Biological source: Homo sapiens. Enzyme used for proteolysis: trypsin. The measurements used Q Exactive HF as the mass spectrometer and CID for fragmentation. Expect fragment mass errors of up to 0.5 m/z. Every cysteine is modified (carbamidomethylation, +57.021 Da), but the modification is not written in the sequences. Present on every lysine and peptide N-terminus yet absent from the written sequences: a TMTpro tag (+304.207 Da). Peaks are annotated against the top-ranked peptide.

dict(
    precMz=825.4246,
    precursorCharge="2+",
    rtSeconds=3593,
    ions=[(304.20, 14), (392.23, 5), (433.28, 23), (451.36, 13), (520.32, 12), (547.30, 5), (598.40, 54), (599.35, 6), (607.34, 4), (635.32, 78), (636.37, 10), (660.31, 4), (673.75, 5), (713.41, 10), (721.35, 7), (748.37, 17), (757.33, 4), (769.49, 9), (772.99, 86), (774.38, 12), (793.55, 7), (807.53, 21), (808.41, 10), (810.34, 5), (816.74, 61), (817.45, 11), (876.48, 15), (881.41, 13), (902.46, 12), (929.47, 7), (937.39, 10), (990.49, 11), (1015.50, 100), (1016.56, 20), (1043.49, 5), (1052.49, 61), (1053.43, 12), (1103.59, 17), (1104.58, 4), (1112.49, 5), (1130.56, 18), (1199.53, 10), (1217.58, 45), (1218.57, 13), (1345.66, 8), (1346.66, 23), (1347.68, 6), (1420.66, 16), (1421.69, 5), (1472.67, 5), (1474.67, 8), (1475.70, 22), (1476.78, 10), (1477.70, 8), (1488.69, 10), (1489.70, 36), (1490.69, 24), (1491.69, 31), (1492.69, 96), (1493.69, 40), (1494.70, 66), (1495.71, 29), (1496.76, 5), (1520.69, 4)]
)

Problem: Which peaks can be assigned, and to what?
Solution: 304.20: y2 +ER, 547.30: y4 +NE, 660.31: y5 +L, 774.38: y6 +N, 902.46: y7 +Q, 1015.50: y8 +I, 1130.56: y9 +D, 1217.58: y10 +S, 520.32: b2 +QS, 635.32: b3 +D, 748.37: b4 +I, 876.48: b5 +Q, 990.49: b6 +N, 1103.59: b7 +L, 1346.66: b9 +NE, 1475.70: b10 +E, 757.33: y6-NH3, 1112.49: y9-H2O, 607.34: a3, 433.28: b1 or y3, 1199.53: y10-H2O or b8-H2O, 816.74: parent-H2O++, 636.37: b3 13C, 1016.56: y8 13C, 1104.58: b7 13C, 1218.57: y10 13C, 1347.68: b9 13C, 1476.78: b10 13C

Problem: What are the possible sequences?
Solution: QSDIQNLNEER
Estimated confidence: very strong

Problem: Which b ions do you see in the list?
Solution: b2, b3, b4, b5, b6, b7, b9 and b10.